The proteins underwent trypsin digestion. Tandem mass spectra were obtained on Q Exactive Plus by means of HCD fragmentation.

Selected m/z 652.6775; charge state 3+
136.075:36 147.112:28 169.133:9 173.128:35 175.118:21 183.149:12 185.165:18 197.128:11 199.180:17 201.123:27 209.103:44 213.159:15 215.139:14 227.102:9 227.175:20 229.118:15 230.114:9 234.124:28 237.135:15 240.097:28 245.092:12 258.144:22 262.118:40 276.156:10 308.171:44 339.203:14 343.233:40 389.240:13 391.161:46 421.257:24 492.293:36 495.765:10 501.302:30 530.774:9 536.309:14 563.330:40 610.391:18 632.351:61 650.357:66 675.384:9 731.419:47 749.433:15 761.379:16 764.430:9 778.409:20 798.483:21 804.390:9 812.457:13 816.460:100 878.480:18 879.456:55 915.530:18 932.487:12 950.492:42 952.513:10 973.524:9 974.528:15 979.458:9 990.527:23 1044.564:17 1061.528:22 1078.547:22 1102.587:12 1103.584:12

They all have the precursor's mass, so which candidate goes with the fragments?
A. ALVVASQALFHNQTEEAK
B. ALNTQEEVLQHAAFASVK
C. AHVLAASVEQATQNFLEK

Answer: C, AHVLAASVEQATQNFLEK. Matches among the b and y ions: 1 for A, 3 for B and 16 for C.

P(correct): 0.98
Ion assignments:
- 147.112: y1
- 276.156: y2
- 389.240: y3
- 536.309: y4
- 778.409: y6
- 879.456: y7
- 950.492: y8
- 1078.547: y9
- 209.103: b2
- 308.171: b3
- 421.257: b4
- 492.293: b5
- 563.330: b6
- 650.357: b7
- 749.433: b8
- 878.480: b9
- 258.144: y2-H2O
- 761.379: y6-NH3
- 932.487: y8-H2O
- 1061.528: y9-NH3
- 632.351: b7-H2O
- 731.419: b8-H2O
- 530.774: b11-NH3 2+
- 185.165: int VL-CO
- 201.123: int VE-CO
- 213.159: int VL
- 229.118: int VE
- 230.114: int TQ
- 234.124: int NF-CO
- 237.135: int HV
- 262.118: int NF